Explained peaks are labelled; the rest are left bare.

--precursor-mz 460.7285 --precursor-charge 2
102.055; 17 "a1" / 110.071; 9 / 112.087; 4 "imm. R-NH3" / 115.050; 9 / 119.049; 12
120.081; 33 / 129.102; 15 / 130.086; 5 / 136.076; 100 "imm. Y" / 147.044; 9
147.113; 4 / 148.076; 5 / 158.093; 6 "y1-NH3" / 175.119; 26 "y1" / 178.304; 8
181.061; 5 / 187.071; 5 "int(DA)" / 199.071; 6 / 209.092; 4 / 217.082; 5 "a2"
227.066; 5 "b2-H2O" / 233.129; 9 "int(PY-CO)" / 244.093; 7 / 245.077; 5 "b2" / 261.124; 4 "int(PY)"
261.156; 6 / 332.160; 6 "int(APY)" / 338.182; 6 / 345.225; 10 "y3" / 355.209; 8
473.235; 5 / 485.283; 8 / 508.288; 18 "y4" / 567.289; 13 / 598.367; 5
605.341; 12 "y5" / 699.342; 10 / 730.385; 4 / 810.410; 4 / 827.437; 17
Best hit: EDAPYAVR
Match probability: 99%
Lower-ranked matches: n/a
Precursor mass error: +2.7 ppm; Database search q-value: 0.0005; Taxon: Scylla paramamosain; Order taken from the database: E1-D2, A6-V7

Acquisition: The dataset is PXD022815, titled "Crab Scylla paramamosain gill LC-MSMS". The sample was prepared from Scylla paramamosain. Enzyme used for proteolysis: trypsin. Tandem mass spectra were obtained on Orbitrap Fusion Lumos by means of HCD fragmentation.